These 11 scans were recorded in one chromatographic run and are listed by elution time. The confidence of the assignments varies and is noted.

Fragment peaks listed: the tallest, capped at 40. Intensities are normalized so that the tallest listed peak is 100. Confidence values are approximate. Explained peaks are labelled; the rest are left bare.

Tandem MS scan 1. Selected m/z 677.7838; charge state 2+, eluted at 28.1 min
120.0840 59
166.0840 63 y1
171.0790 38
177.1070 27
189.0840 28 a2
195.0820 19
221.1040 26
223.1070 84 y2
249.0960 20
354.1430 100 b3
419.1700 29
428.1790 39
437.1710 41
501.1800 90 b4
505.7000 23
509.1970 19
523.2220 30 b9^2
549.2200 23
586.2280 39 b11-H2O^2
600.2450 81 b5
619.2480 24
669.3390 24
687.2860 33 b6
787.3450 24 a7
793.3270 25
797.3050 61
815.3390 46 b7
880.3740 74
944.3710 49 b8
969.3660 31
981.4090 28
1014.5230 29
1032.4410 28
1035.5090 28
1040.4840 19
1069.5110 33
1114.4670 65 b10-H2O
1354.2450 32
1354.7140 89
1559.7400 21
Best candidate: SEHM(ox)VSQETSGF
Confidence: very strong, 99%
Lower-ranked matches: none
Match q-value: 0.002
Order not shown by the fragments: S1-H3

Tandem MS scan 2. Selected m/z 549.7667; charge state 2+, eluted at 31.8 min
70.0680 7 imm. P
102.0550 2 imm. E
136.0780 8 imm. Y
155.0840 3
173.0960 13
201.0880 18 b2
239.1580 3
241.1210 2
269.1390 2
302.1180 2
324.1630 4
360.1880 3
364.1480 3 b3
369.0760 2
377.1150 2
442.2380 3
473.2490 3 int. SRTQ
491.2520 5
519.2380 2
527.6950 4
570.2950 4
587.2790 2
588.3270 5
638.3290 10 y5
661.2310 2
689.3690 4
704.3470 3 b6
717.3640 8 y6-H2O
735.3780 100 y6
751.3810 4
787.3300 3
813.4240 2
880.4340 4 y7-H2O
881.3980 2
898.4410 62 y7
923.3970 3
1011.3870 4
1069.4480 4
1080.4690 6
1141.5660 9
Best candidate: AEYPSRTQF
Confidence: very strong, 99%
Lower-ranked matches: none
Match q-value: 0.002
Order not shown by the fragments: A1-E2, S5-R6, T7-F9

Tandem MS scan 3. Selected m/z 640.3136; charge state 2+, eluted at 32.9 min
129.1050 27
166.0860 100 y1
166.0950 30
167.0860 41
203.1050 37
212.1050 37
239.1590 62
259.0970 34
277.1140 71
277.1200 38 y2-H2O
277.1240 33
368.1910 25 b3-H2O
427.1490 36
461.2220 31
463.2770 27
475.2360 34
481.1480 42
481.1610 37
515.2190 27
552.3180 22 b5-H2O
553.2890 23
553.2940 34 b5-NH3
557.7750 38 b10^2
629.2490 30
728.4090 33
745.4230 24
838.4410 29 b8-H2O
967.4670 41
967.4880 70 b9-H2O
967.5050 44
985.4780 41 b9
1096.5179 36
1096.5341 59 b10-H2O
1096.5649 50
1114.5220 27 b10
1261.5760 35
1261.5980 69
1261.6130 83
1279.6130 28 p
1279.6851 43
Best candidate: QEKLATGQEEF
Confidence: weak, 60%
Lower-ranked matches: something else [weak, 40%]

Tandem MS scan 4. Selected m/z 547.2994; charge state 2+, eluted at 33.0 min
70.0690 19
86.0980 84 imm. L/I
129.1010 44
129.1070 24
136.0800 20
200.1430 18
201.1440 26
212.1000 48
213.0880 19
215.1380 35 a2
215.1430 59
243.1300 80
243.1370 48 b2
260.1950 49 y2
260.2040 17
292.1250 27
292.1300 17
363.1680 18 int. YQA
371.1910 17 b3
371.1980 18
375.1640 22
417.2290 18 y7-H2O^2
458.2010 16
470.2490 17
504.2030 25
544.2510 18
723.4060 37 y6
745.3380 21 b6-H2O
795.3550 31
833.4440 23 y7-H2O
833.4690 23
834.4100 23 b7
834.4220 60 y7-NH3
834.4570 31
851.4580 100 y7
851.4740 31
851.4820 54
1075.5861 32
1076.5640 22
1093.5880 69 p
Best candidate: LEQTYQAKL
Confidence: strong, 90%
Lower-ranked matches: none
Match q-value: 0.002
Order not shown by the fragments: L1-E2, T4-A7, K8-L9

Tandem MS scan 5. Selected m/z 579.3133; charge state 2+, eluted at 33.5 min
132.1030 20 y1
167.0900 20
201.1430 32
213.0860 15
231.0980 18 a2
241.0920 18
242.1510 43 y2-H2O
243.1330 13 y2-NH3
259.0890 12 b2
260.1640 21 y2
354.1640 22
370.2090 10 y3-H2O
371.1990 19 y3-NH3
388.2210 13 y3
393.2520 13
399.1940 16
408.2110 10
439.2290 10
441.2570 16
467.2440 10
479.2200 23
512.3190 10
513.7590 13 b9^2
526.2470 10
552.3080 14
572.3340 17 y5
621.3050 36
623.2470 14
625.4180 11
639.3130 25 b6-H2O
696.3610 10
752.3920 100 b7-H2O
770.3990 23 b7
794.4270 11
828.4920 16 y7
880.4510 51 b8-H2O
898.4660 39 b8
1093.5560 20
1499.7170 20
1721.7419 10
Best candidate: EEAQKAIQQL
Confidence: very strong, 99%
Lower-ranked matches: none
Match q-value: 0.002
Order not shown by the fragments: Q4-K5, A6-I7

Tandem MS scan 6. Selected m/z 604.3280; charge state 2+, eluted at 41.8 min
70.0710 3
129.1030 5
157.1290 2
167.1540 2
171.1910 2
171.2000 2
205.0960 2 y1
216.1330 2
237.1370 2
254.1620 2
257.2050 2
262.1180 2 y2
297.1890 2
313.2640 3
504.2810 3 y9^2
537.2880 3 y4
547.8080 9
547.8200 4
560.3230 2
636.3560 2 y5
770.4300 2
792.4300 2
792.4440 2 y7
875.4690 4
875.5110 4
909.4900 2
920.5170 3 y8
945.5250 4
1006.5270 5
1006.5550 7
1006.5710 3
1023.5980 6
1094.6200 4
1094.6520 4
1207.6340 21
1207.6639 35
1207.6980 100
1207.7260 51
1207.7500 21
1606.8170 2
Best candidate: AESKGVVKFGW
Confidence: strong, 90%
Lower-ranked matches: none
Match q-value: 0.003
Order not shown by the fragments: A1-E2, G5-V6, K8-F9

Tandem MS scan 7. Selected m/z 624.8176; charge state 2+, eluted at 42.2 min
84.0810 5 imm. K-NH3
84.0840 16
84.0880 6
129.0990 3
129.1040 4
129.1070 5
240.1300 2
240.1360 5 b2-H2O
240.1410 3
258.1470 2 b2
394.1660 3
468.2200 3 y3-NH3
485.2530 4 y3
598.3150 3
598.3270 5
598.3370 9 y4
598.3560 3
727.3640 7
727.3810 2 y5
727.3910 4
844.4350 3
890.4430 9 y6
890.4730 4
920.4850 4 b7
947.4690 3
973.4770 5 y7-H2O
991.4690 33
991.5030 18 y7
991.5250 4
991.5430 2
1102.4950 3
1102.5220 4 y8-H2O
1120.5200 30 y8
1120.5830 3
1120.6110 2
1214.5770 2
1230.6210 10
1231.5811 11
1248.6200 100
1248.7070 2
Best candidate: KETYELRYF
Confidence: very strong, 99%
Lower-ranked matches: none
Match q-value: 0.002
Order not shown by the fragments: Y8-F9

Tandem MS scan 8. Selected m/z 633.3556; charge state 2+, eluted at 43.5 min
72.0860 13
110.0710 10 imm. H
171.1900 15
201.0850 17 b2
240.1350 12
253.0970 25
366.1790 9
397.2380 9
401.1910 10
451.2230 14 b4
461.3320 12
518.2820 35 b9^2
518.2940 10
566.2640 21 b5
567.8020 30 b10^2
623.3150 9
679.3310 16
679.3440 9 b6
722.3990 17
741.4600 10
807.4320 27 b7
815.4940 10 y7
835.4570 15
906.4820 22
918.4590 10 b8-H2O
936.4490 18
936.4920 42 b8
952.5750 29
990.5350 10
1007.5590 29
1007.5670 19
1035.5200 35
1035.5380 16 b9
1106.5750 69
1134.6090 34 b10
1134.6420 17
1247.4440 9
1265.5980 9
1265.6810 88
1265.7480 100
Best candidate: AELHDLKEVVL
Confidence: strong, 90%
Lower-ranked matches: none
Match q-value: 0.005
Order not shown by the fragments: A1-E2, L3-H4

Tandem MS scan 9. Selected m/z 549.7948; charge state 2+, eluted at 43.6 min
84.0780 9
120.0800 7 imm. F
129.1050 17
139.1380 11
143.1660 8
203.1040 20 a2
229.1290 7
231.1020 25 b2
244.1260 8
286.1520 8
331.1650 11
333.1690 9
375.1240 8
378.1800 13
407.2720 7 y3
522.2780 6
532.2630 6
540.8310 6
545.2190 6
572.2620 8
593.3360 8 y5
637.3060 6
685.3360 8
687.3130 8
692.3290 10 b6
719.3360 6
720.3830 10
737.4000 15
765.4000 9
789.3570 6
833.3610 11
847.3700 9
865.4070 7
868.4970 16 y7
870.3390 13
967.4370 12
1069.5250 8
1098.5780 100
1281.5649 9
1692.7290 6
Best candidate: TEFKADFKL
Confidence: strong, 90%
Lower-ranked matches: none
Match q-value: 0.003
Order not shown by the fragments: T1-E2, F3-K4, A5-D6, F7-L9

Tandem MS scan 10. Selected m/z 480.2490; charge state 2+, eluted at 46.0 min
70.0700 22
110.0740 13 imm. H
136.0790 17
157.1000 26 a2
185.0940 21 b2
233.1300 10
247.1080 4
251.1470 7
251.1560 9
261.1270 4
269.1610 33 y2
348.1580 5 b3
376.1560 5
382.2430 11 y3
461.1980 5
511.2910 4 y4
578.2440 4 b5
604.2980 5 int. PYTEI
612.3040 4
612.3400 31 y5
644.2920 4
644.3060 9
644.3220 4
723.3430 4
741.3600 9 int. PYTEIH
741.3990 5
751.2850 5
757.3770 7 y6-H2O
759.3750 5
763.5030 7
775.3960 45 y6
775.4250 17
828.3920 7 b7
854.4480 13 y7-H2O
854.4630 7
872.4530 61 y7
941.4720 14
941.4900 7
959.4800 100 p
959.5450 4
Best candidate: SPYTEIHL
Confidence: very strong, 99%
Lower-ranked matches: none
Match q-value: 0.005
Order not shown by the fragments: none

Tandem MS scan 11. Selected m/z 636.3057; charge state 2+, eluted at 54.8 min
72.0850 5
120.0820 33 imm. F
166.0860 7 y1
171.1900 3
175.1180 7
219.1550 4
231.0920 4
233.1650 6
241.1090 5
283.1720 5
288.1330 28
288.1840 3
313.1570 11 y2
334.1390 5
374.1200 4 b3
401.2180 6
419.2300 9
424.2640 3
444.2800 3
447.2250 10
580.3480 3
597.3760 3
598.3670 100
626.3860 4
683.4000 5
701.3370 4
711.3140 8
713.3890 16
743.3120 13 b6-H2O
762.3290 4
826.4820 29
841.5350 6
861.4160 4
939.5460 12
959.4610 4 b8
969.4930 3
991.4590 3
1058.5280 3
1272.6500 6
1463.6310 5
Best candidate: EEDQKMVVFF
Confidence: strong, 90%
Lower-ranked matches: none
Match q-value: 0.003
Order not shown by the fragments: E1-D3, Q4-V8

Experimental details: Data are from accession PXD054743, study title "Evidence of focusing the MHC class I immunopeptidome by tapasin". The sample was sourced from Homo sapiens. The study asks whether the peptide-editing chaperone tapasin focuses the MHC class I peptide repertoire toward high-affinity ligands. MHC class I peptides were eluted from 721.220 cells engineered to express tapasin and one of three closely related allomorphs: HLA-B*44:02 (tapasin dependent), HLA-B*44:05 (tapasin independent) or HLA-B*44:05 W147A (tapasin dependent). The peptides of each line were fractionated into pools and analysed by mass spectrometry. Non-denaturing cell lysis, MHC class I immunoaffinity purification with pan-HLA class I antibody W6/32, acid elution of peptides, fractionation into 9 peptide pools per line; DDA on a SCIEX TripleTOF 5600+. Recorded for this sample: strain: LCL 721.220; material: B-lymphoblast cell line; genotype: HLA-B*44:05 with tapasin; extract: MHC class I immunoaffinity purified peptides, acid eluted; fraction: 1. Take into account that no protease digestion was applied to these peptides. Instrument used: TripleTOF 5600.